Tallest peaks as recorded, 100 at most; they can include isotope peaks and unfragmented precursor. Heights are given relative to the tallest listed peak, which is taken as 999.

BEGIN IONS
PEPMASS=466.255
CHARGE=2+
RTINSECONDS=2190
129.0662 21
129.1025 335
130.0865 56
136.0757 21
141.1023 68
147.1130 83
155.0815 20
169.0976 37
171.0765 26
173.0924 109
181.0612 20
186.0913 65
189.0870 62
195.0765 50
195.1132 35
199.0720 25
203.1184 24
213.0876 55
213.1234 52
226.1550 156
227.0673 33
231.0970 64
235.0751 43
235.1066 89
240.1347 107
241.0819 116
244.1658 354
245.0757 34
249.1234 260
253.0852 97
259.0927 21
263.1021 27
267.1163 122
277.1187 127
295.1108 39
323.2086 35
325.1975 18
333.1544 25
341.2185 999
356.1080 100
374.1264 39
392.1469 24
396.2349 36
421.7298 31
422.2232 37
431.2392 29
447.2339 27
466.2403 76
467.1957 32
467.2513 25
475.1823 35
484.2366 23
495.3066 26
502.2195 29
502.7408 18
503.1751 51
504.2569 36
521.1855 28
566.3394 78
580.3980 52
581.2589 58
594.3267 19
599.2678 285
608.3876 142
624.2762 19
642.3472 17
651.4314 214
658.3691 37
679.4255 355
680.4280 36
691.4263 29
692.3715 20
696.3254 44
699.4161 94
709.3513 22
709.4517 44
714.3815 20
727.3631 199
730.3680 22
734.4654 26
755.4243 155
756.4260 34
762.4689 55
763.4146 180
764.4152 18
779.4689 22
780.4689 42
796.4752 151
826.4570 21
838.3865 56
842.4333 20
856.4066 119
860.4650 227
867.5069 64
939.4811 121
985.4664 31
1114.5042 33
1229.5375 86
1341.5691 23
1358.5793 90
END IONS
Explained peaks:
  253.0852 y2 +M[Oxidation]S
  692.3715 y6
  763.4146 y7 +A
  860.4650 y8 +P
  169.0976 b2 +AP
  240.1347 b3 +A
  396.2349 b4 +R
  566.3394 b6 +LG
  679.4255 b7 +I
  826.4570 b8 +M[Oxidation]
  189.0870 y2-CH4SO
  235.0751 y2-H2O
  699.4161 y7-CH4SO
  421.7298 y8-H2O^2
  422.2232 y8-NH3^2
  141.1023 a2
  651.4314 a7
  680.4280 b7 13C
  764.4152 y7 13C
Assignment: APARLGIM[Oxidation]S
ID confidence: secure
Formula: C39H70N12O12S | Share of listed intensity explained: 22% | Protein's organism: Homo sapiens | Precursor neutral mass: 930.495 Da

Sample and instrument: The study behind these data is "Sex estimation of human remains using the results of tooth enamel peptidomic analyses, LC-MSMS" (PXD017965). Sample: Homo sapiens. Digestion: none; peptides measured without protease treatment. The instrument in this experiment was Q Exactive.